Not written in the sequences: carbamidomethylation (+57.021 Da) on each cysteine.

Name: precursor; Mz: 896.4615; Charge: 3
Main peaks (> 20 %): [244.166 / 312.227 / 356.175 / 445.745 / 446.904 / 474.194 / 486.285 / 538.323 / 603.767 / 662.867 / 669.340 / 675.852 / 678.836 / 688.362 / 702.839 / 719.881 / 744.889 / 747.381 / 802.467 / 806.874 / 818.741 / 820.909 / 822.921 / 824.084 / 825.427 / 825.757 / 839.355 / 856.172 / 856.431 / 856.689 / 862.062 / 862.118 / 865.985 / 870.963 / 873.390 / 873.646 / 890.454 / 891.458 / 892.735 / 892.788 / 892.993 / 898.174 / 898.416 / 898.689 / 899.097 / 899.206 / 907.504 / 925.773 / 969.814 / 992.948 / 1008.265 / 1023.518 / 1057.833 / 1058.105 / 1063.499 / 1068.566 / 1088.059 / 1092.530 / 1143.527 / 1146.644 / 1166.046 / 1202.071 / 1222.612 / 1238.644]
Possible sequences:
* NVWIETTDKLHVGQWGTYITTPK [very low]
* NVWLETTDKLHVGQWGTYITTPK [very low]
Peaks accounted for under the best match: 244.166 y2, 675.852 y12^2, 1023.518 y18^2, 1088.059 y19^2, 825.427 y21^3, 669.340 b11^2, 747.381 b13^2, 1222.612 b21^2, 890.454 precursor-H2O^3

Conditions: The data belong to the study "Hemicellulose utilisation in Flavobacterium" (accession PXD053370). Sample origin: Flavobacterium sp. F52. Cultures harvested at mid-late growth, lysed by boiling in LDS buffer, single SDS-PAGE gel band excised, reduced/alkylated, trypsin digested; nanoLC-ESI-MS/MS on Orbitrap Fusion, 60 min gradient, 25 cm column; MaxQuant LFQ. Sample conditions: strain: DSM2064 (UW101); material: whole cells; medium: minimal A medium with xyloglucan. The digesting enzyme was trypsin. Data were collected on Orbitrap Fusion.